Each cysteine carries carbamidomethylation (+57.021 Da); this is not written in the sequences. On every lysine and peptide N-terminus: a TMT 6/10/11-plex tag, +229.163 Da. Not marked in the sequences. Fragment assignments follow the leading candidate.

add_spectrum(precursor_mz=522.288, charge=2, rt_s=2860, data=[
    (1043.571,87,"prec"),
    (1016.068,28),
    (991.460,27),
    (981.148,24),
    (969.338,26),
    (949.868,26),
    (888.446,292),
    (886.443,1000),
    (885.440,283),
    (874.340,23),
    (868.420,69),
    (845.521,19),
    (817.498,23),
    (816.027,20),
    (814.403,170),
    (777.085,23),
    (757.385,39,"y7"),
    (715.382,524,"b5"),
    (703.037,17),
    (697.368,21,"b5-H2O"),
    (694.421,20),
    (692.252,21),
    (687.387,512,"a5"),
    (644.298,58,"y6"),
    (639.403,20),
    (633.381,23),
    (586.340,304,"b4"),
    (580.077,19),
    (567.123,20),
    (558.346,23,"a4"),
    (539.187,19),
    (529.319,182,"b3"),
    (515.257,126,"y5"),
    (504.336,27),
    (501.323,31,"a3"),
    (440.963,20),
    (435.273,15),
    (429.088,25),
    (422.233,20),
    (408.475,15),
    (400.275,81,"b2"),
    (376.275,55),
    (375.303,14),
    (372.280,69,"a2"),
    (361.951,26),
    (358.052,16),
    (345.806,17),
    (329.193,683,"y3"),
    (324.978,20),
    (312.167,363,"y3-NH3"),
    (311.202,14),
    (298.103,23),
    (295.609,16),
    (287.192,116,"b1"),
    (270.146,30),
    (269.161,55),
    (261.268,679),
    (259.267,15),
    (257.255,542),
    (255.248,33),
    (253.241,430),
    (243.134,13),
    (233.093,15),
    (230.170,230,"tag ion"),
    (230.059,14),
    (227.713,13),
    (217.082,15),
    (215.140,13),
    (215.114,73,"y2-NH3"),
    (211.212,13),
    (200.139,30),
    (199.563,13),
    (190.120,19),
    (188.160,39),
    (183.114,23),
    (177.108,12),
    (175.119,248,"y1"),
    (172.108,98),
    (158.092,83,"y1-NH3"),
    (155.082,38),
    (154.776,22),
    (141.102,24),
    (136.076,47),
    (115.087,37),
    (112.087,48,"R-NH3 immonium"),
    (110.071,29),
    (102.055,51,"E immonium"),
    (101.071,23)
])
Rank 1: GLEGEPGR
Confidence: very high
Modifications: only the fixed ones
Elemental formula: C41[13C]4H75N12[15N]O15
Calculated monoisotopic mass: 1042.5610 Da
Bonds covered: 6 of 7
Measured neutral mass: 1042.561 Da

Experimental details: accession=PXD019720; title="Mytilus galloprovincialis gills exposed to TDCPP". Taxonomy: Mytilus galloprovincialis. The sample: run type: fraction series; material: gills; mixed conditions: control, solvent control (acetone) and TDCPP 10 µg/L at 7 and 28 days; extract: high pH reversed-phase peptide fraction; fraction: fraction 1. Enzyme: trypsin. These spectra were measured on LTQ Orbitrap Elite.